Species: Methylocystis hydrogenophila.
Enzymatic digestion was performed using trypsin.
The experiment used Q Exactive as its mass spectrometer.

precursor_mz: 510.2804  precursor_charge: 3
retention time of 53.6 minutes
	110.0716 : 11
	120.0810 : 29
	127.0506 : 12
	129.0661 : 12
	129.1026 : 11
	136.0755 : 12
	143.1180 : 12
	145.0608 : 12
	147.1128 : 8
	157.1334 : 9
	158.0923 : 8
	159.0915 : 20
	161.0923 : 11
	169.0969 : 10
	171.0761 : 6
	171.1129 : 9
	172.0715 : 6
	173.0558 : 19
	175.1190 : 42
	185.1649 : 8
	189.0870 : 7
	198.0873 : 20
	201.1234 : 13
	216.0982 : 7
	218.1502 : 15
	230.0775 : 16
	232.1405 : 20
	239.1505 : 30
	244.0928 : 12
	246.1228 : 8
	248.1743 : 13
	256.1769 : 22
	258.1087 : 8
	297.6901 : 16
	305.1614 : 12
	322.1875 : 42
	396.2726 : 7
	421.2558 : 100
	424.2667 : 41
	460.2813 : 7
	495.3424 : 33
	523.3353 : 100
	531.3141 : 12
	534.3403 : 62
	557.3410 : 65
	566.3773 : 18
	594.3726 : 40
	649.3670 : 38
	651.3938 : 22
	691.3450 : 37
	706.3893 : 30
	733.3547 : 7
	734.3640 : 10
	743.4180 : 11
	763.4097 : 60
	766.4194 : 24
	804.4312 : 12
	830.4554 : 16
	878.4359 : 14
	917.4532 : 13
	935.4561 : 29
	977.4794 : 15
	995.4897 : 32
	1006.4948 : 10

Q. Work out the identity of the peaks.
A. 120.0810 is b2-NH3++ | 129.0661 is internal AG | 143.1180 is internal AV-CO | 145.0608 is internal GD-CO | 158.0923 is y1-NH3+ | 169.0969 is internal PA | 171.1129 is internal AV | 173.0558 is internal GD | 175.1190 is y1+ | 230.0775 is internal GDG | 239.1505 is b2-NH3+ | 244.0928 is internal AGD | 256.1769 is b2+ | 297.6901 is b6++ | 305.1614 is y2-NH3+ | 322.1875 is y2+ | 396.2726 is a4+ | 421.2558 is y3+ | 424.2667 is b4+ | 495.3424 is a5+ | 523.3353 is b5+ | 534.3403 is y4+ | 566.3773 is a6+ | 594.3726 is b6+ | 649.3670 is y5+ | 651.3938 is b7+ | 706.3893 is y6+ | 763.4097 is y7+ | 766.4194 is b8+ | 878.4359 is y8+ | 917.4532 is y9-H2O+ | 935.4561 is y9+ | 977.4794 is b11-H2O+ | 995.4897 is b11+ | 1006.4948 is y10+

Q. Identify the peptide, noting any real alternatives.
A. VRPAVAGDGGDIVFR
Reliability: 99%
Close rivals: none found

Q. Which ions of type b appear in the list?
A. b2, b4, b5, b6, b7, b8 and b11.

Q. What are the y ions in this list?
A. y1, y2, y3, y4, y5, y6, y7, y8, y9 and y10.